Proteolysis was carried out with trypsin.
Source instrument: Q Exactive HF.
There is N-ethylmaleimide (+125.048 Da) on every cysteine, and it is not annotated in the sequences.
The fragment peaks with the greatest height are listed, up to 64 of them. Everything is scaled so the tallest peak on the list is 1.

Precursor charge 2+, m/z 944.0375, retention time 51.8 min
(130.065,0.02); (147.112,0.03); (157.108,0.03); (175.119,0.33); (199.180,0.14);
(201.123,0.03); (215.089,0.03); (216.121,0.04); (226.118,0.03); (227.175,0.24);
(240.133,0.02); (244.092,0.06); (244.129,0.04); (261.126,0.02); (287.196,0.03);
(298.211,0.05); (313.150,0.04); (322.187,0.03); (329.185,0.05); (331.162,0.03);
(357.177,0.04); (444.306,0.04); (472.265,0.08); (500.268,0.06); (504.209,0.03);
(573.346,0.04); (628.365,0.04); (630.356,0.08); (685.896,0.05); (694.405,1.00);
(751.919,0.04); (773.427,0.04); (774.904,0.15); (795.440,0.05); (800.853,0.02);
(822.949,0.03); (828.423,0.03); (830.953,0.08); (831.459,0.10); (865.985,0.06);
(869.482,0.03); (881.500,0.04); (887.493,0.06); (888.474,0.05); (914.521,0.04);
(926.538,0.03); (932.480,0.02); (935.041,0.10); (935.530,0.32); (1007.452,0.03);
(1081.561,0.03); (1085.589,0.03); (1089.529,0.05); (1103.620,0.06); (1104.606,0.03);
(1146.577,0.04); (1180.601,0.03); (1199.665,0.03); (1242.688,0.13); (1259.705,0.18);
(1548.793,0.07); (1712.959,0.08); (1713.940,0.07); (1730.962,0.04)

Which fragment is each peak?
ion	m/z
y1 +R	175.12
y3 +LR	444.31
y4 +E	573.35
y6 +AE	773.43
y10	1259.71
y10++	630.36
y11++ +K	694.41
y12++ +D	751.92
y13++ +S	795.44
y14++ +A	830.95
y15++ +L	887.49
b2 +IL	227.18
b3 +A	298.21
b5 +SD	500.27
b6 +K	628.37
b8 +PY	888.47
b15	1712.96
y1-H2O	157.11
y7-NH3	869.48
y10-NH3	1242.69
y11-NH3++	685.90
a2	199.18
precursor-H2O++	935.04
precursor-NH3++	935.53
internal DK	244.13
internal SDK-H2O	313.15
internal SDK	331.16
y14++ isotope	831.46

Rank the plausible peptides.
ILASDKPYILAEELRR, probability 99%